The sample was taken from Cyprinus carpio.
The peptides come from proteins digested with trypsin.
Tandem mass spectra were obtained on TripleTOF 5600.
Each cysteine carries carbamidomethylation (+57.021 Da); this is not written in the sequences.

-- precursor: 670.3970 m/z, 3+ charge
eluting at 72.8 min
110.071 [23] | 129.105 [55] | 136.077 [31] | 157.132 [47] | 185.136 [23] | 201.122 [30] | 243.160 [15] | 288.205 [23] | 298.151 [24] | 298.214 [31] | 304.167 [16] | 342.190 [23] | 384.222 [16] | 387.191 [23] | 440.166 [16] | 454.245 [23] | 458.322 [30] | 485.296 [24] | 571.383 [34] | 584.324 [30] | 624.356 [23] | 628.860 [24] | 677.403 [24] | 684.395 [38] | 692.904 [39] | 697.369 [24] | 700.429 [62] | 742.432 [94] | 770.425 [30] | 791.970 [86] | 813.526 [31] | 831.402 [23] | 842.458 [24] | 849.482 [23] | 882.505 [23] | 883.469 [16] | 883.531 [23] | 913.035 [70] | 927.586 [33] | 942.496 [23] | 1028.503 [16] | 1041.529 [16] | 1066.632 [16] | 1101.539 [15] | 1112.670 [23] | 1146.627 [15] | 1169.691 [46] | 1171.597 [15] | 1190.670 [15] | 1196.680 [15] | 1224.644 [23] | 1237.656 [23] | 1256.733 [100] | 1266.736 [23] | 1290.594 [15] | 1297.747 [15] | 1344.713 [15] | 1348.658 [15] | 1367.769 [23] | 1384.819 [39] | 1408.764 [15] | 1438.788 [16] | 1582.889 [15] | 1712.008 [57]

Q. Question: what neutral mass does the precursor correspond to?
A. By the relation M = (m/z − 1.00728) × 3, M is 2008.169 Da.

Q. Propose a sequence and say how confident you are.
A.
#1 ALLEVVQSGGKNIELAVIR: high

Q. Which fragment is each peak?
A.
  1256.733 y12
  742.432 y14 2+
  791.970 y15 2+
  913.035 y17 2+
  700.429 y6
  157.132 a2
  1169.691 y11
  692.904 y13 2+
  684.395 y13-NH3 2+
  571.383 y5
  298.214 b3
  813.526 y7
  628.860 y12 2+
  1367.769 y13-NH3
  288.205 y2
  1112.670 y10
  1438.788 b14
  1196.680 b12